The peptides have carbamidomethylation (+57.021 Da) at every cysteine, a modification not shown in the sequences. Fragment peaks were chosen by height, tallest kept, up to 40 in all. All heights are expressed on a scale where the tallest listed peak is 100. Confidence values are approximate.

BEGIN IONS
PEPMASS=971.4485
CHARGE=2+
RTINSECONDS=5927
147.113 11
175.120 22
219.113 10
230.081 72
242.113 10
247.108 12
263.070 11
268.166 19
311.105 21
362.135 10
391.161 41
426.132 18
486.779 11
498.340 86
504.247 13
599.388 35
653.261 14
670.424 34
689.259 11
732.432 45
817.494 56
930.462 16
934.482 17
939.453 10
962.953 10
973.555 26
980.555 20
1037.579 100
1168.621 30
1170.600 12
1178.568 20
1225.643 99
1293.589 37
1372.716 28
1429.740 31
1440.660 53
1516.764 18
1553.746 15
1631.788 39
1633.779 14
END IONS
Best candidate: YM[+15.9949]DSGFGMGYFATPLIR (prob. 99%)
Chemical formula: C89H128N20O25S2 | Calculated monoisotopic mass: 1940.8801 Da | Backbone bonds with an ion: 13 of 16 | Observed mass: 1940.882 Da | Residues the ladder does not order: Y1-M2, P14-I16
Ion assignments: 175.120 is y1, 219.113 is int. FA, 247.108 is b2-64, 263.070 is int. M[+15.9949]D, 311.105 is b2, 362.135 is b3-64, 426.132 is b3, 498.340 is y4, 599.388 is y5, 653.261 is b6-64, 670.424 is y6, 817.494 is y7, 939.453 is parent-64^2+, 980.555 is y8, 1037.579 is y9, 1168.621 is y10, 1225.643 is y11, 1372.716 is y12, 1429.740 is y13, 1516.764 is y14, 1631.788 is y15

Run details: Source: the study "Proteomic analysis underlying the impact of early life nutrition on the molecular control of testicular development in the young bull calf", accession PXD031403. The sample originates from Bos taurus. Proteolysis: trypsin. Data were collected with HCD fragmentation on Q Exactive.